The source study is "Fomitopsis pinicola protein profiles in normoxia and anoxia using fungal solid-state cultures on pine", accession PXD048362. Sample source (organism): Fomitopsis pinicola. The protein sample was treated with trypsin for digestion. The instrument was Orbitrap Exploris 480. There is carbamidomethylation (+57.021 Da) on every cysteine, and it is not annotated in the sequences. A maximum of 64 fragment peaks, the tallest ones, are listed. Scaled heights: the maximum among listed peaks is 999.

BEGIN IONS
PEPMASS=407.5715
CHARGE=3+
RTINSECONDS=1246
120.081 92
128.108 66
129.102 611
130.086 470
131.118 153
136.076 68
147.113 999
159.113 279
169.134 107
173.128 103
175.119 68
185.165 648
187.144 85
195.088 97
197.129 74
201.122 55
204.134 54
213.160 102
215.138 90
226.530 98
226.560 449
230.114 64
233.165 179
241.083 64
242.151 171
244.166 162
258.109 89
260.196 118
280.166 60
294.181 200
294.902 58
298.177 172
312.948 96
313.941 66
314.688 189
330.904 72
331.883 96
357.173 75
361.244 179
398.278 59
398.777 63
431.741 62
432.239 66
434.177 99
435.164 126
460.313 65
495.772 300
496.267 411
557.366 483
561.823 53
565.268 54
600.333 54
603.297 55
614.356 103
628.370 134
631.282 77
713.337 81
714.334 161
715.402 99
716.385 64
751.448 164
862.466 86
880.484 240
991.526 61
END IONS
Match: VLQEGHPVTIK (secure, 99%)
Modifications: none; Formula: C55H93N15O16; Theoretical neutral mass: 1219.6925 Da; Intensity explained: 61%; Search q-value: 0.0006; Stretches of unproven order: V1-L2, G5-H6
Assigned peaks: y1 (147.11); y2 (260.20); y3 (361.24); y4 (460.31); y5 (557.37); y7 (751.45); y8 (880.48); b2 (213.16); y1-H2O (129.10); y1-NH3 (130.09); y8-H2O^2+ (431.74); y8-NH3^2+ (432.24); y9-NH3 (991.53); y9-H2O^2+ (495.77); y9-NH3^2+ (496.27); a2 (185.17); internal PV-CO (169.13); internal VT-CO (173.13); internal TI-CO (187.14); internal GH (195.09); internal PV (197.13); internal VT (201.12); internal TI (215.14); internal QE-CO (230.11); internal LQ (242.15); internal QE (258.11); internal PVT-H2O (280.17); internal PVT (298.18)